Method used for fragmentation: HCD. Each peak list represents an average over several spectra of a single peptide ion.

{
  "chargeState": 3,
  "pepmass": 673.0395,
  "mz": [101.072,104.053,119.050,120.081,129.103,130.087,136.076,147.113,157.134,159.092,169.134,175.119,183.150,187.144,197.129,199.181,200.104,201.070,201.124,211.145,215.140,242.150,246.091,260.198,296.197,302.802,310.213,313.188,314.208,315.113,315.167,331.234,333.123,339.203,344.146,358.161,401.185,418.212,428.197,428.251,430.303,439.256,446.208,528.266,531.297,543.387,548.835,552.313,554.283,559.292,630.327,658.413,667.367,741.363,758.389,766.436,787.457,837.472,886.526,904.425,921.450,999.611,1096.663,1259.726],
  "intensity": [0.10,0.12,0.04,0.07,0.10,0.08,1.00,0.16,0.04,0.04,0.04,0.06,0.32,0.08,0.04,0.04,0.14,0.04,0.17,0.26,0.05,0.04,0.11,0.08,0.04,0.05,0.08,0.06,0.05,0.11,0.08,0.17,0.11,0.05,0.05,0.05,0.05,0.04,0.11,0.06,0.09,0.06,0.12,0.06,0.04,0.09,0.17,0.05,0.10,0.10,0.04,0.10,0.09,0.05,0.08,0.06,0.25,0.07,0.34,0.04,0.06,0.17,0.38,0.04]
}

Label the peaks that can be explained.
y1 147.113, y2 260.198, y3 331.234, y4 430.303, y5 543.387, y6 658.413, y7 787.457, y8 886.526, y9 999.611, y10 1096.663, y10 2+ 548.835, y11 1259.726, b2 246.091, b3 333.123, b4 446.208, b5 559.292, b6 630.327, b7 758.389, b8 921.450, y1-H2O 129.103, y1-NH3 130.087, y3-NH3 314.208, b3-H2O 315.113, b4-H2O 428.197, b7-NH3 741.363, b8-NH3 904.425, a4 418.212, a5 531.297, precursor-NH3 3+ 667.367, int. PL-CO 183.150, int. AQ 200.104, int. SL 201.124, int. PL 211.145, int. PLV 310.213, int. IAQ 313.188, int. NSL 315.167, int. VED 344.146, int. EDL 358.161, int. NSLI 428.251, int. PLVE 439.256, int. PLVED 554.283, imm Q 101.072, imm M 104.053, imm Y 136.076

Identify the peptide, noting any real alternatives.
MNSLIAQYPLVEDLVALK 0.99

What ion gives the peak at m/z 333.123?
The peak at m/z 333.123 belongs to b3, i.e. the first 3 residues (MNS), charge 1+.

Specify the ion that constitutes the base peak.
That peak, m/z 136.076, is imm Y: the immonium ion of tyrosine.